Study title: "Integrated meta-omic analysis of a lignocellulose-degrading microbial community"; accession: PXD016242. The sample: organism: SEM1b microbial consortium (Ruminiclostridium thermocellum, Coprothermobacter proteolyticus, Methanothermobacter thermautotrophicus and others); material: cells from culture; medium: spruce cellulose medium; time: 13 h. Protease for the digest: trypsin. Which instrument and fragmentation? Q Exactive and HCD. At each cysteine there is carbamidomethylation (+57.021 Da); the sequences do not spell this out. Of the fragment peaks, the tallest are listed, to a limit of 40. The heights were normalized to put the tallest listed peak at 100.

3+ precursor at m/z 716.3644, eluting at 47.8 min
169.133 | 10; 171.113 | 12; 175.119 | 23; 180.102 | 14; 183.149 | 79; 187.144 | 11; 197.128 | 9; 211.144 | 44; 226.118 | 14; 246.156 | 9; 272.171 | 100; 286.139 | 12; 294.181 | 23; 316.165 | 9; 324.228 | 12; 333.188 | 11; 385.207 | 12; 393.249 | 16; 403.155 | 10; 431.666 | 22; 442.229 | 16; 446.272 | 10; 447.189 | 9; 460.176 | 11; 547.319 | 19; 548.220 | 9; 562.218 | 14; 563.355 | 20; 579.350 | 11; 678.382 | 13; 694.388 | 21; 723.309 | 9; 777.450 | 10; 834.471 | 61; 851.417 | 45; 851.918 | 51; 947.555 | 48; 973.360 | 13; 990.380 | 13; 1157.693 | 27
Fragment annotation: 294.181 -> y2 +FK, 393.249 -> y3 +V, 197.128 -> y3(2+), 563.355 -> y5 +GL, 678.382 -> y6 +D, 777.450 -> y7 +V, 834.471 -> y8 +G, 947.555 -> y9 +L, 1157.693 -> y11 +PI, 579.350 -> y11(2+), 447.189 -> b4, 562.218 -> b5 +D, 990.380 -> b10, 973.360 -> b10-NH3, 226.118 -> int(GAP), 286.139 -> int(DGL), 324.228 -> int(PIL), 385.207 -> int(LGVD)
Best match: IM(+15.99)DADENGGAPILGVDGLVFK
Probability correct: 99%
PTMs: oxidation on M2 | Precursor error: +4.5 ppm | Bonds covered: 10 of 20 | Protein match: Phosphate acyltransferase (plsX, A3DDZ2) | Protein positions: 274-294 | Species: Acetivibrio thermocellus | Neutral mass: 2146.071 Da